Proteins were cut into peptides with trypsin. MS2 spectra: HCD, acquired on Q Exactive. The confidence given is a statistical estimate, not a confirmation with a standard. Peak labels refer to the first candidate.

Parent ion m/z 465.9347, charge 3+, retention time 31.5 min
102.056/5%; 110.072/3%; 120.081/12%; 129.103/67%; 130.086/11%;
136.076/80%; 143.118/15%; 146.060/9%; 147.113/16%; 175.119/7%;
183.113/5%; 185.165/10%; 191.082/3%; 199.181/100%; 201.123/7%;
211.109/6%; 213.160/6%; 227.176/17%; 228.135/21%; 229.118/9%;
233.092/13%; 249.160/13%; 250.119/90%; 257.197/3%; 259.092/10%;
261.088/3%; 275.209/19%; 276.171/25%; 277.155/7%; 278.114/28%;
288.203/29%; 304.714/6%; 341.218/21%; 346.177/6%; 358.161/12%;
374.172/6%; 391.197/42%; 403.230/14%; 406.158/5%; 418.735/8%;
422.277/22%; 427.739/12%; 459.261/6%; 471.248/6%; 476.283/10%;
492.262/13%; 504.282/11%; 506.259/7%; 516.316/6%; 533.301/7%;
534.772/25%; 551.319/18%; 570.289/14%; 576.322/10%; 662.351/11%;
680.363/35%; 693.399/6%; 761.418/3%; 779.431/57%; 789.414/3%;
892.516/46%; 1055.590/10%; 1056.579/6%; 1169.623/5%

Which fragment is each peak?
199.181 a2+, 250.119 internal NY-CO, 136.076 Imm-Y, 129.103 y1-H2O+, 779.431 y6+, 892.516 y7+, 391.197 internal INY, 680.363 y5+, 278.114 internal NY, 276.171 internal FK, 422.277 y3+, 341.218 b3+, 228.135 internal IN, 275.209 y2+, 551.319 y4+, 227.176 b2+, 147.113 y1+, 249.160 internal YL-CO, 120.081 Imm-F, 358.161 internal VEE, 504.282 b4+, 662.351 y5-H2O+, 130.086 y1-NH3+, 259.092 internal EE, 185.165 internal LV-CO, 229.118 internal VE, 201.123 internal VE-CO, 277.155 internal YL, 211.109 internal VE-H2O, 471.248 internal LVEE, 213.160 internal LV, 102.056 Imm-E, 1169.623 y9+, 257.197 y2-H2O+, 761.418 y6-H2O+

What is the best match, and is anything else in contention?
LINYLVEEFKK 99%